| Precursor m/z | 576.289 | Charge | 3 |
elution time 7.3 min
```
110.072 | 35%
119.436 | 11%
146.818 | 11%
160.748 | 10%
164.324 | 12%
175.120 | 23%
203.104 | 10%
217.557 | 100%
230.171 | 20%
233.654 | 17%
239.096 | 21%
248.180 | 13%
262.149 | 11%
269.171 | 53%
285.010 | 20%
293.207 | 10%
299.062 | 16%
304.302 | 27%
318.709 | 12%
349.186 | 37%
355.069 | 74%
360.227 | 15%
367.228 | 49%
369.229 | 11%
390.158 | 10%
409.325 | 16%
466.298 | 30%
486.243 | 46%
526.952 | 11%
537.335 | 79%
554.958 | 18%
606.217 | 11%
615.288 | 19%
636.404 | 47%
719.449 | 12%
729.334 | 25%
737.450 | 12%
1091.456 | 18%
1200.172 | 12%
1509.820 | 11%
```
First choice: [TMT6plex]-HVAVTNM[Oxidation]NEHSSR, 0.99
Modifications: a TMT 6/10/11-plex tag on the N-terminus and oxidation on M7
Formula: C67[13C]4H116N23[15N]O24S
Cleavages seen: 11 of 12
Order taken from the database: N6-M7
Peak assignments:
* 110.072 = immonium H
* 175.120 = y1
* 230.171 = intact tag
* 233.654 = b2++
* 262.149 = y2
* 269.171 = b3++
* 318.709 = b4++
* 349.186 = y3
* 360.227 = b5-H2O++
* 367.228 = b1
* 369.229 = b5++
* 466.298 = b2
* 486.243 = y4
* 537.335 = b3
* 554.958 = parent-CH4SO+++
* 615.288 = y5
* 636.404 = b4
* 719.449 = b5-H2O
* 729.334 = y6
* 737.450 = b5
* 1091.456 = y9

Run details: This sample is of Rattus norvegicus origin. Recorded for this sample: material: adenohypophysis; multiplexed conditions: negative control and GnRH (gonadorelin) treated. The proteins were cleaved with trypsin. Fragmentation by HCD; spectra measured on Q Exactive HF.